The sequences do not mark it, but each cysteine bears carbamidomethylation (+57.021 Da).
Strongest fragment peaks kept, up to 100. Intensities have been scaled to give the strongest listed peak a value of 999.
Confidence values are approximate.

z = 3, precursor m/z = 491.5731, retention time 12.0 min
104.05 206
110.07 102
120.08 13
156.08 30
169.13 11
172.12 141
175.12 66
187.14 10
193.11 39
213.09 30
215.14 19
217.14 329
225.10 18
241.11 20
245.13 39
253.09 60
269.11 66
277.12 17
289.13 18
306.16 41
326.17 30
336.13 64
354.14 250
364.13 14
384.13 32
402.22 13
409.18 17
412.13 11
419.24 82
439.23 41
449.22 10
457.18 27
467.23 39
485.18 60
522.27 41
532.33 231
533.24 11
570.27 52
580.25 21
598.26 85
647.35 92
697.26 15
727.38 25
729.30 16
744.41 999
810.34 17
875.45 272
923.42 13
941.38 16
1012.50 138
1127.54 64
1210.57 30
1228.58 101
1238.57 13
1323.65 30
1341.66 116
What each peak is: 175.12 is y1, 306.16 is y2, 419.24 is y3, 532.33 is y4, 647.35 is y5, 744.41 is y6, 875.45 is y7, 1012.50 is y8, 1127.54 is y9, 1228.58 is y10, 1341.66 is y11, 245.13 is b2, 598.26 is b5, 729.30 is b6, 941.38 is b8, 289.13 is y2-NH3, 402.22 is y3-NH3, 727.38 is y6-NH3, 1210.57 is y10-H2O, 1323.65 is y11-H2O, 580.25 is b5-H2O, 217.14 is a2, 570.27 is a5, 187.14 is internal LT-CO, 213.09 is internal PD, 215.14 is internal LT, 225.10 is internal DH-CO, 241.11 is internal HM-CO, 253.09 is internal DH, 269.11 is internal HM, 336.13 is internal TDH-H2O, 354.14 is internal TDH, 384.13 is internal DHM, 485.18 is internal TDHM, 104.05 is Imm-M, 110.07 is Imm-H
Peptide call: MLTDHMPDILMR
Confidence: 99%
Calculated monoisotopic mass: 1471.6986 Da; Backbone bonds with an ion: 11 of 11; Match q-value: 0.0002; Precursor neutral mass: 1471.697 Da; Order not fixed by the main ion series: none

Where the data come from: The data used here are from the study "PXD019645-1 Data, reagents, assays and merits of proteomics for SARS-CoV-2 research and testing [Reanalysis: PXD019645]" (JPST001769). Enzymatic digestion was performed using trypsin. Spectra were acquired on Orbitrap Fusion Lumos.